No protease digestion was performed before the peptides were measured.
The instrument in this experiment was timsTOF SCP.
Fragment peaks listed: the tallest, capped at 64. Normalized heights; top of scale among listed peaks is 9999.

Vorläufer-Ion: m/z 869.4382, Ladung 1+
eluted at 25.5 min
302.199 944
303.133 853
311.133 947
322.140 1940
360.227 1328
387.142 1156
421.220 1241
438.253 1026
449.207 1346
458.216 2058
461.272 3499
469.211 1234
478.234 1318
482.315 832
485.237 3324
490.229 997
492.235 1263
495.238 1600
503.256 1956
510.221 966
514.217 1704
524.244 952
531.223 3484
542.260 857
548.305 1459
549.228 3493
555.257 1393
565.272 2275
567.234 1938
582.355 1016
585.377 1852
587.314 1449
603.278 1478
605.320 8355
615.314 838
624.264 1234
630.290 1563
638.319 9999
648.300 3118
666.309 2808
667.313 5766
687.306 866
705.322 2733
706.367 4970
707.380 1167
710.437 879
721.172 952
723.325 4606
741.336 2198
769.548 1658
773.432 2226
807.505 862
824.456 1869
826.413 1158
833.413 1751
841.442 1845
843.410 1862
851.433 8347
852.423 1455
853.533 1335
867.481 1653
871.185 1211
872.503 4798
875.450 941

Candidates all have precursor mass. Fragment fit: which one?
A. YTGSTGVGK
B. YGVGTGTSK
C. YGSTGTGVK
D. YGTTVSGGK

A = YTGSTGVGK. The b and y ion matches total 10 for A, 3 for B, 5 for C and 5 for D.

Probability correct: 99%
Fragment matches: 303.13 is GSTG internal, 322.14 is b3, 360.23 is y4, 461.27 is y5, 510.22 is b5, 548.31 is y6, 549.23 is b6-H2O, 567.23 is b6, 587.31 is y7-H2O, 605.32 is y7, 638.32 is a7, 648.30 is b7-H2O, 666.31 is b7, 705.32 is b8-H2O, 706.37 is y8, 707.38 is y8 13C, 723.33 is b8, 851.43 is precursor-H2O, 852.42 is precursor-NH3